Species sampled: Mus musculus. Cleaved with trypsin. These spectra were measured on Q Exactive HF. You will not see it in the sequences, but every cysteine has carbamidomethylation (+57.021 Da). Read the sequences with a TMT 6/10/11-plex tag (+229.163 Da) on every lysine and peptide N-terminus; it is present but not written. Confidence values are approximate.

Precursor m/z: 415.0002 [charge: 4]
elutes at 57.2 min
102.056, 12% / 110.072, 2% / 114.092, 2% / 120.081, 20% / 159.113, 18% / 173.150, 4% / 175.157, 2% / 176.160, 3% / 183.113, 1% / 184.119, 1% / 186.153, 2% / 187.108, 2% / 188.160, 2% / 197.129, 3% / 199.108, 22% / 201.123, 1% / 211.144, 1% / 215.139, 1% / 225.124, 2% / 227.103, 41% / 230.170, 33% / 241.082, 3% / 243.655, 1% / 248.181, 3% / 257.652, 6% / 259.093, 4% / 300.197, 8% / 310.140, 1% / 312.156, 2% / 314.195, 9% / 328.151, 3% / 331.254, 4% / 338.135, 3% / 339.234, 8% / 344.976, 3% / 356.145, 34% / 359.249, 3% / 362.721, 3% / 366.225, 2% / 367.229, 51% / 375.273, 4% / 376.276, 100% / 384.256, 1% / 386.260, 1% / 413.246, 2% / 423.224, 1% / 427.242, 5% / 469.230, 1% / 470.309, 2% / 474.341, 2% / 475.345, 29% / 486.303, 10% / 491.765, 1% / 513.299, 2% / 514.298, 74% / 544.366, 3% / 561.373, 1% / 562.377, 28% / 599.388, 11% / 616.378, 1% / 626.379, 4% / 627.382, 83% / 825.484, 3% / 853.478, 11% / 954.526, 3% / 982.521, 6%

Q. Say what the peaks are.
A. 376.276: y1+ +K | 475.345: y2+ +V | 562.377: y3+ +S | 367.229: b1+ +H | 184.119: b1++ | 514.298: b2+ +F | 257.652: b2++ | 627.382: b3+ +L | 314.195: b3++ | 362.721: b4++ +P | 853.478: b5+ +E | 427.242: b5++ | 982.521: b6+ +E | 491.765: b6++ | 359.249: y1-NH3+ | 544.366: y3-H2O+ | 339.234: a1+ | 486.303: a2+ | 599.388: a3+ | 825.484: a5+ | 954.526: a6+ | 159.113: int. SV-CO | 183.113: int. IS-H2O | 187.108: int. SV | 199.108: int. PE-CO | 201.123: int. IS | 211.144: int. LP | 227.103: int. PE | 241.082: int. EE-H2O | 259.093: int. EE | 338.135: int. PEE-H2O | 356.145: int. PEE | 469.230: int. LPEE | 102.056: imm E | 110.072: imm H | 120.081: imm F | 230.170: tag ion

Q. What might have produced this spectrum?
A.
1. HFLPEEISVK (high, 99%)

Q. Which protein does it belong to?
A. Heat shock protein beta-6 (Hspb6, Q5EBG6), residues 82 to 91.